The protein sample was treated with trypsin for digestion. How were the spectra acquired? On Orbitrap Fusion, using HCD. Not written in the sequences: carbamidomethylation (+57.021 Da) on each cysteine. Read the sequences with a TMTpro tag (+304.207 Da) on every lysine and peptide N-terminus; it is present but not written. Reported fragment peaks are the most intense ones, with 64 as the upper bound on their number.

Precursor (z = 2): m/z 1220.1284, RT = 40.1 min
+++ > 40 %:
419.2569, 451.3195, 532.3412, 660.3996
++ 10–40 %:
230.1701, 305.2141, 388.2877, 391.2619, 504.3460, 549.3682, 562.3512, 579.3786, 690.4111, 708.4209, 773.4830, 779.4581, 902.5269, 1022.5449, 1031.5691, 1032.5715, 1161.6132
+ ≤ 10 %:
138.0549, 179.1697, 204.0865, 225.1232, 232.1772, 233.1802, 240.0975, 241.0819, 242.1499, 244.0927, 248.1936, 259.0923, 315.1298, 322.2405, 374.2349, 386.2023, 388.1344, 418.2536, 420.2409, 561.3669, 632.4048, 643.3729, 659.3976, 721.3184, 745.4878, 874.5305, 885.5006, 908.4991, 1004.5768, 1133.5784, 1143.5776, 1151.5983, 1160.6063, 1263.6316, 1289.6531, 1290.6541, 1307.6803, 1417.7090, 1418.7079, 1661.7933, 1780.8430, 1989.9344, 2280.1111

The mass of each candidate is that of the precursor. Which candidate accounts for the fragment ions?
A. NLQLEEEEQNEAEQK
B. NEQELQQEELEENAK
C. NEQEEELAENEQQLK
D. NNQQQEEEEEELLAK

Choice A (NLQLEEEEQNEAEQK). Per candidate, the matched b and y ions number 15 for A, 2 for B, 2 for C and 2 for D.

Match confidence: secure, 99%
Assignments: 241.0819 = EE-18 internal, 242.1499 = LQ internal, 244.0927 = NE internal, 259.0923 = EE internal, 305.2141 = cleaved tag, 315.1298 = NEA internal, 388.1344 = EEE internal, 391.2619 = a(1), 419.2569 = b(1), 451.3195 = y(1), 504.3460 = a(2), 532.3412 = b(2), 561.3669 = y(2)-18, 562.3512 = y(2)-17, 579.3786 = y(2), 632.4048 = a(3), 643.3729 = b(3)-17, 660.3996 = b(3), 690.4111 = y(3)-18, 708.4209 = y(3), 745.4878 = a(4), 773.4830 = b(4), 779.4581 = y(4), 874.5305 = a(5), 885.5006 = b(5)-17, 902.5269 = b(5), 908.4991 = y(5), 1022.5449 = y(6), 1031.5691 = b(6), 1133.5784 = y(7)-17, 1143.5776 = b(7)-17, 1160.6063 = b(7), 1289.6531 = b(8), 1417.7090 = b(9), 1418.7079 = b(9) iso1